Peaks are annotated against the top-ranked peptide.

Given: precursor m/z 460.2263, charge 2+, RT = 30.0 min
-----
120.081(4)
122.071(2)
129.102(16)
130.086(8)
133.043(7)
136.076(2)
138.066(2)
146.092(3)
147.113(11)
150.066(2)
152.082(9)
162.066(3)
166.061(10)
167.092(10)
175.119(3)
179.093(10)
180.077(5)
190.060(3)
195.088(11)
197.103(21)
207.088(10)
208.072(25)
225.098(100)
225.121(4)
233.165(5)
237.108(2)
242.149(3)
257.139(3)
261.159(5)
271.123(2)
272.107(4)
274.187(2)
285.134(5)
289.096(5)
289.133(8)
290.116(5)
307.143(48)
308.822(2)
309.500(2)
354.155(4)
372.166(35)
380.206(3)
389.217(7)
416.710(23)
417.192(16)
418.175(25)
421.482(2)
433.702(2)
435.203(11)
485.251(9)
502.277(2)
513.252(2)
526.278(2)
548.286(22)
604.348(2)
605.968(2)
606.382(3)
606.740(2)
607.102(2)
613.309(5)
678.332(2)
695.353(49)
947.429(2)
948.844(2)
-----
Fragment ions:
- 120.081: immonium F
- 129.102: y1-H2O
- 130.086: y1-NH3
- 133.043: immonium C(cam)
- 147.113: y1
- 197.103: a2
- 207.088: b2-H2O
- 225.098: b2
- 233.165: internal FL-CO
- 242.149: internal LQ
- 257.139: internal HF-CO
- 261.159: internal FL
- 285.134: internal HF
- 289.096: internal QC[Carbamidomethyl]
- 289.133: y2-H2O
- 290.116: y2-NH3
- 307.143: y2
- 354.155: b3-H2O
- 372.166: b3
- 389.217: internal FLQ
- 416.710: y6++
- 417.192: y3-H2O
- 418.175: y3-NH3
- 435.203: y3
- 485.251: b4
- 526.278: internal HFLQ
- 548.286: y4
- 613.309: b5
- 678.332: y5-NH3
- 695.353: y5
Plausible peptides:
* SHFLQC[Carbamidomethyl]K (0.99)
Mods: carbamidomethylation on C6
Precursor mass error: -0.1 ppm
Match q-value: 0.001
From protein: Sarcoplasmic/endoplasmic reticulum calcium ATPase 2 (ATP2A2, P16615)
Location: 870-876
Precursor neutral mass: 918.438 Da
Residues whose order the peaks leave open: none

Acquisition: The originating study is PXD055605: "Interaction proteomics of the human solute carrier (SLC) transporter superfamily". Source organism: Homo sapiens. Sample details: strain: HEK 293 Jump In T-REx; material: cells; genotype: overexpression of strep-HA-tagged SLC15A3; treatment: doxycycline induction; dose: 1 µg/mL doxycycline; time: 24 h induction; medium: high-glucose DMEM with 10% FBS; extract: StrepTactin affinity purification. The enzyme used for digestion was trypsin. MS/MS on Q Exactive, fragmentation by HCD.